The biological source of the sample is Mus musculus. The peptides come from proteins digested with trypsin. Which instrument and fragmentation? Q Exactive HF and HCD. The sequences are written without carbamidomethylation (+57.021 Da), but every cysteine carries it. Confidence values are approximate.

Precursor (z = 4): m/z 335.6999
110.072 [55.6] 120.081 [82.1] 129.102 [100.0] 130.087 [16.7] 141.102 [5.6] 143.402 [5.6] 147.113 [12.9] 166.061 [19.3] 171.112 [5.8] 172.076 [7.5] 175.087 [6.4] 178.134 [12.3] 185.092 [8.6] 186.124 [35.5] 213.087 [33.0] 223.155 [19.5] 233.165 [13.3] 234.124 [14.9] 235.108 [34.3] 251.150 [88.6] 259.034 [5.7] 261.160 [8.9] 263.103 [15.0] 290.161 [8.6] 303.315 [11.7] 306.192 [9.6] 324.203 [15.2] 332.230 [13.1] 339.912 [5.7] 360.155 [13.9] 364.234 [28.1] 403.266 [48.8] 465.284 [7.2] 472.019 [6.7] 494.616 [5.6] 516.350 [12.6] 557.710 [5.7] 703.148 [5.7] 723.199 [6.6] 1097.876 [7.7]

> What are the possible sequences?
IHLTPDFLAGKK, 0.99

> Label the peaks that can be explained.
147.113 = y1 +K, 332.230 = y3 +GK, 403.266 = y4 +A, 516.350 = y5 +L, 251.150 = b2 +IH, 364.234 = b3 +L, 465.284 = b4 +T, 129.102 = y1-H2O, 130.087 = y1-NH3, 223.155 = a2, 185.092 = int PD-CO, 186.124 = int GK, 213.087 = int PD, 233.165 = int FL-CO, 235.108 = int DF-CO, 261.160 = int FL, 263.103 = int DF, 360.155 = int PDF, 110.072 = imm. H, 120.081 = imm. F

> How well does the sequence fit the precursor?
The theoretical value, m/z 335.6988, yields a relative error of +3.4 ppm.

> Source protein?
Calcium-activated chloride channel regulator 1 (Clca1, Q9D7Z6), residues 132 to 143.

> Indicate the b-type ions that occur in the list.
b2, b3 and b4.

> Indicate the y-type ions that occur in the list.
y1, y3, y4 and y5.